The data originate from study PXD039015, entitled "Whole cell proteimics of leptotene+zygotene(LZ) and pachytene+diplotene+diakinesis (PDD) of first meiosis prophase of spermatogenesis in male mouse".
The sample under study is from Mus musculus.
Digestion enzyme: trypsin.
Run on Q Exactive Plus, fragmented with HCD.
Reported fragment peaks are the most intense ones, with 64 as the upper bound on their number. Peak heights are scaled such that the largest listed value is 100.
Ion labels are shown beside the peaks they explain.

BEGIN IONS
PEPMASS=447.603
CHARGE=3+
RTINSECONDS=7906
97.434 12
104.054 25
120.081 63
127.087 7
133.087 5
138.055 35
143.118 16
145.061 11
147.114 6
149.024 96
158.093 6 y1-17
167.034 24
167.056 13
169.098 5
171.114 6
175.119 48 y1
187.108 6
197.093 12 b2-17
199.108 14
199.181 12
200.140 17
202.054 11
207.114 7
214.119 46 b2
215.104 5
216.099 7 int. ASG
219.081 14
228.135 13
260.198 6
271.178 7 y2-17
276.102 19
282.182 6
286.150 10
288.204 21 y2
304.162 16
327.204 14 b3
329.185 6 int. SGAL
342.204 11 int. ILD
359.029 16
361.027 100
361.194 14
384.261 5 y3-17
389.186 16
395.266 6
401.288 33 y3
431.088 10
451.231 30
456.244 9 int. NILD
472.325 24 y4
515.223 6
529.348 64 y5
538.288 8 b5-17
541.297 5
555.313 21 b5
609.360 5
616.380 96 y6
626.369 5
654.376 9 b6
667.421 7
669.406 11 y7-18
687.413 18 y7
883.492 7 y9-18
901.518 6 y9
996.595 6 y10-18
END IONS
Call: VNILDVASGALLR 0.99
Formula: C59H105N17O18
Monoisotopic mass: 1339.7823 Da
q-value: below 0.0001
Protein: Transducin beta-like protein 3 (Tbl3, Q8C4J7)
Protein's organism: Mus musculus